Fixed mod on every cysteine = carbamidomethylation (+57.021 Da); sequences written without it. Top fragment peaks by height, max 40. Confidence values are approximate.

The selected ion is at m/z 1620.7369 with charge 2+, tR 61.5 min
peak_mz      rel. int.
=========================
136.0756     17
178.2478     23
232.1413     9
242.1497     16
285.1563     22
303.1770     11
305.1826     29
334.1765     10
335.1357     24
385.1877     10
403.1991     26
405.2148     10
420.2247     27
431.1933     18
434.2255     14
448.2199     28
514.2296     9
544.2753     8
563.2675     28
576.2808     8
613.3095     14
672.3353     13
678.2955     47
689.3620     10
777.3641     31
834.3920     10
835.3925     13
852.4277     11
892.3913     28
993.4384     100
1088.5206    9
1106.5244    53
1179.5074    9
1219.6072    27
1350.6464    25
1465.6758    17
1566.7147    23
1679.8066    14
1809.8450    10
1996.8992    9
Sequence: LNGYIQYNYDGMELTDMLITDVDEETGK (prob. 98%)
Chemical formula: C140H214N32O52S2
Precursor error: +2.0 ppm
Bond coverage: 18 of 27
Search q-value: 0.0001
Species: Prevotella intermedia
Observed mass: 3239.459 Da
Order not fixed by the main ion series: L1-G3, I5-Q6, N8-D10, G11-E13, T26-K28
Assignments: 305.1826: y3, 434.2255: y4, 563.2675: y5, 678.2955: y6, 777.3641: y7, 892.3913: y8, 993.4384: y9, 1106.5244: y10, 1219.6072: y11, 1350.6464: y12, 1465.6758: y13, 1566.7147: y14, 1679.8066: y15, 1996.8992: y18, 285.1563: b3, 448.2199: b4, 689.3620: b6, 852.4277: b7, 1088.5206: y10-18, 431.1933: b4-17, 544.2753: b5-17, 672.3353: b6-17, 835.3925: b7-17, 420.2247: a4, 242.1497: internal-IQ, 334.1765: internal-GYI, 335.1357: internal-NGY, 405.2148: internal-YIQ, 136.0756: Y immonium

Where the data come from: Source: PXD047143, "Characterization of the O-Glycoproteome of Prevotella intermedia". Taxon: Prevotella intermedia ATCC 25611 = DSM 20706. Conditions of this sample: strain: ATCC 25611. Enzyme: trypsin. What were the spectra measured on? Orbitrap Fusion Lumos.